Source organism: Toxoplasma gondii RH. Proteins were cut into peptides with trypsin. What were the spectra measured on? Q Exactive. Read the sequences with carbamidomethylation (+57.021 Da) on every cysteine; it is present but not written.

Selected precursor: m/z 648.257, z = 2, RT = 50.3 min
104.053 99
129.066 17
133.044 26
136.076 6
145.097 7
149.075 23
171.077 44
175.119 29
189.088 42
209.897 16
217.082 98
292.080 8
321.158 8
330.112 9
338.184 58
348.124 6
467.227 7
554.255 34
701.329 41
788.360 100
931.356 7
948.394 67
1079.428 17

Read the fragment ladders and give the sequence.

The uncharged mass of the precursor at m/z 648.257 (2+) is 1294.499 Da.

y ions read from the C-terminal end; the starting point is water plus a proton (19.018):
y1 175.119: +156.101 = R
y2 338.184: +163.065 = Y
y3 467.227: +129.043 = E
y4 554.255: +87.028 = S
y5 701.329: +147.074 = F
y6 788.360: +87.031 = S
y7 948.394: +160.034 = C(+57.02)
y8 1079.428: +131.034 = M
MH+ minus the last y ion: 216.08 = a gap that may be D + T, or E + S (this step gives no order)

b series | from N-terminus | start H+ (1.007):
b2 217.082: +216.075 = a gap that may be D + T, or E + S (this step gives no order)
b3 348.124: +131.042 = M

The steps fix (216.075 Da)MCSFSEYR, where a mass stands for residues that they leave open.

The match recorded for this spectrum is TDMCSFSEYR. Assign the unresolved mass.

TD accounts for the 216.075 gap (calc. 216.075).
Total: 1294.496 Da calculated, 1294.499 Da from the precursor.

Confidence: near certain, 99%
Explained peaks: 175.119 (y1); 338.184 (y2); 467.227 (y3); 554.255 (y4); 701.329 (y5); 788.360 (y6); 948.394 (y7); 1079.428 (y8); 217.082 (b2); 348.124 (b3); 321.158 (y2-17); 931.356 (y7-17); 330.112 (b3-18); 189.088 (a2); 292.080 (int MC); 104.053 (M immonium); 133.044 (C(cam) immonium); 136.076 (Y immonium)